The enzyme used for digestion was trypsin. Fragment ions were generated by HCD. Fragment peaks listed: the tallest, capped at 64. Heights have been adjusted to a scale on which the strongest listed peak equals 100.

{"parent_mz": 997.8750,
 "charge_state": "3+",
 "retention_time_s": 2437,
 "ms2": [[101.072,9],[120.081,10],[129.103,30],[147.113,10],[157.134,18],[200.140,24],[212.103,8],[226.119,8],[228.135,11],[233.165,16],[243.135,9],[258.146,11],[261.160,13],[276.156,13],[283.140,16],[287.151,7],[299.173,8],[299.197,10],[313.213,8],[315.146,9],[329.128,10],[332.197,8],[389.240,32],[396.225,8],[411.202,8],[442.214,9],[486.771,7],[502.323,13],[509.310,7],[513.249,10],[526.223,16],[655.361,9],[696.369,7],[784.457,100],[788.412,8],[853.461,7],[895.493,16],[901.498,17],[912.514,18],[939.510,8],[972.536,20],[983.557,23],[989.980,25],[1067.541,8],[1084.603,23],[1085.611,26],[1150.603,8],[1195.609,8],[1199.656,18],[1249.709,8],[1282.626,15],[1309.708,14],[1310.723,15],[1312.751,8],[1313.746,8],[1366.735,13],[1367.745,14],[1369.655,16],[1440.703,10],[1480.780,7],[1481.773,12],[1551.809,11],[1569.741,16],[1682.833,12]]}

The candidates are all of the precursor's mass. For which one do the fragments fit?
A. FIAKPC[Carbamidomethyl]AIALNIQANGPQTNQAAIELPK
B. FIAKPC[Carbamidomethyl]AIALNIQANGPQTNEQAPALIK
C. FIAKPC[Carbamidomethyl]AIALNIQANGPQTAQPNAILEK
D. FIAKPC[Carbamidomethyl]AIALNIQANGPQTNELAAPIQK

C, which is FIAKPC[Carbamidomethyl]AIALNIQANGPQTAQPNAILEK. b and y ions matched to peaks: 17 for A, 17 for B, 22 for C and 17 for D.

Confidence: 0.99
Marked peaks: 147.113 = y1, 276.156 = y2, 389.240 = y3, 502.323 = y4, 784.457 = y7, 912.514 = y8, 983.557 = y9, 1084.603 = y10, 1309.708 = y12, 655.361 = y12 2+, 1366.735 = y13, 1480.780 = y14, 1551.809 = y15, 261.160 = b2, 332.197 = b3, 788.412 = b7, 901.498 = b8, 972.536 = b9, 486.771 = b9 2+, 1085.611 = b10, 1199.656 = b11, 1312.751 = b12, 129.103 = y1-H2O, 258.146 = y2-H2O, 895.493 = y8-NH3, 233.165 = a2, 200.140 = int AK, 212.103 = int PN, 226.119 = int PQ, 228.135 = int LN, 243.135 = int LE, 283.140 = int GPQ, 299.173 = int ALN, 329.128 = int PC[Carbamidomethyl]A, 396.225 = int PNAI, 411.202 = int AQPN, 442.214 = int PC[Carbamidomethyl]AI, 509.310 = int PNAIL, 513.249 = int PC[Carbamidomethyl]AIA, 101.072 = Imm-Q, 120.081 = Imm-F, 1310.723 = y12 M+1, 1313.746 = b12 M+1, 1367.745 = y13 M+1, 1481.773 = y14 M+1